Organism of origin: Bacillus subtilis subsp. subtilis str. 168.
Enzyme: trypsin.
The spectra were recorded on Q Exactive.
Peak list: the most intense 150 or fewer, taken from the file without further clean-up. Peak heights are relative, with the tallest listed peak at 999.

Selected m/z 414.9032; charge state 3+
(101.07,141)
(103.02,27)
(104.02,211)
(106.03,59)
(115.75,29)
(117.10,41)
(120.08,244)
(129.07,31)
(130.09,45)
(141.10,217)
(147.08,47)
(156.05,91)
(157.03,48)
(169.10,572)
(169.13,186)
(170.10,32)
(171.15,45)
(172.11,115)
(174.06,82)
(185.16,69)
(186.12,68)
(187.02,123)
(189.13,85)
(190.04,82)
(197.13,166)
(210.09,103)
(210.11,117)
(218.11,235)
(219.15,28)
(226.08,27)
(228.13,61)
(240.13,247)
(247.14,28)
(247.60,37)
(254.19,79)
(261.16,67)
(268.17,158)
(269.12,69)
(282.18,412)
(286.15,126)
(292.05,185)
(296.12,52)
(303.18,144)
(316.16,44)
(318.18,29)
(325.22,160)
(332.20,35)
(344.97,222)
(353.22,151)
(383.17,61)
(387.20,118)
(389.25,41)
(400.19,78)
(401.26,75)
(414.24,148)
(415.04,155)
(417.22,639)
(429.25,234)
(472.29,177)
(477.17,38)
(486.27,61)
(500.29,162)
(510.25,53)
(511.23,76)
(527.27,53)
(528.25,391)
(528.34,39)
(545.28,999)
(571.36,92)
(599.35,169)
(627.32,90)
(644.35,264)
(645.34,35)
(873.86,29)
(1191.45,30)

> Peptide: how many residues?
11 residues in total.

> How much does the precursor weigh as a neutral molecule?
That works out to 1241.688 Da: (m/z − 1.00728) × 3.

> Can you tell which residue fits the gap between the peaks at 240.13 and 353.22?
The gap amounts to 113.09; the matching residue is leucine or isoleucine (L/I) at residue mass 113.08.

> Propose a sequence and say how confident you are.
APAIFVVQNNR(me)
Assignment confidence: highly likely, 90%
Lower-ranked matches: none found

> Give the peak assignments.
* 101.07 = imm Q
* 120.08 = imm F
* 141.10 = a2
* 169.10 = b2
* 170.10 = b2 iso1
* 172.11 = y1-NH3
* 189.13 = y1
* 219.15 = int. FV-CO
* 228.13 = int. VQ
* 240.13 = b3
* 247.14 = int. FV
* 261.16 = int. IF
* 282.18 = int. PAI
* 286.15 = y2-NH3
* 303.18 = y2
* 325.22 = a4
* 332.20 = int. AIF
* 353.22 = b4
* 400.19 = y3-NH3
* 417.22 = y3
* 429.25 = int. PAIF
* 472.29 = a5
* 500.29 = b5
* 527.27 = y4-H2O
* 528.25 = y4-NH3
* 545.28 = y4
* 571.36 = a6
* 599.35 = b6
* 627.32 = y5-NH3
* 644.35 = y5

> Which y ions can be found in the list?
y1, y2, y3, y4 and y5.

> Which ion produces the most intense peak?
The m/z 545.28 peak is y4, meaning the last 4 residues (QNNR), charge 1+.